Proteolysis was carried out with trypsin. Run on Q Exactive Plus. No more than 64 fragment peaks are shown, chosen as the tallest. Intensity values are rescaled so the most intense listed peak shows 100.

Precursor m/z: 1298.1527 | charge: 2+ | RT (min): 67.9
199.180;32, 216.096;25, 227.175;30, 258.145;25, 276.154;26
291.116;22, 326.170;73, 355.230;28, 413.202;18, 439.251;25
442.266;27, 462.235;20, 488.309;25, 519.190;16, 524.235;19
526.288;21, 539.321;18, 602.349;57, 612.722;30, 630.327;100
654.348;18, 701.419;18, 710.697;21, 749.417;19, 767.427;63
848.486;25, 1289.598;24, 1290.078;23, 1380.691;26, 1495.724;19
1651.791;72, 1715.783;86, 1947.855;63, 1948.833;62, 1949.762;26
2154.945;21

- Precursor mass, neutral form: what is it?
  Result 2594.291 Da; calc: (m/z − 1.00728) × 2.

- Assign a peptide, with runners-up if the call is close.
  IIQSPVEIGYDAM[Oxidation]NAEFVNLVEK (almost certain)

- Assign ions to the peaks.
  1715.783 is y15 | 326.170 is internal PVE | 1651.791 is y15-64 | 767.427 is b7 | 602.349 is y5 | 199.180 is a2 | 227.175 is b2 | 355.230 is b3 | 442.266 is b4 | 276.154 is y2 | 1380.691 is y12 | 848.486 is y7 | 216.096 is internal QS | 439.251 is internal PVEI | 488.309 is y4 | 258.145 is y2-18 | 749.417 is b7-18 | 1495.724 is y13 | 701.419 is y6 | 413.202 is internal SPVE | 539.321 is b5

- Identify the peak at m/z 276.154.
  Ion: y2. m/z: 276.154. Corresponds to the last 2 residues (EK), charge 1+.

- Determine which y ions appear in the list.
  y2, y4, y5, y6, y7, y12, y13 and y15.

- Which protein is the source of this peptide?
  60 kDa heat shock protein, mitochondrial (hspd1.S, Q6IP60), residues 494 to 516 (not unique: other genes encoding it, 1).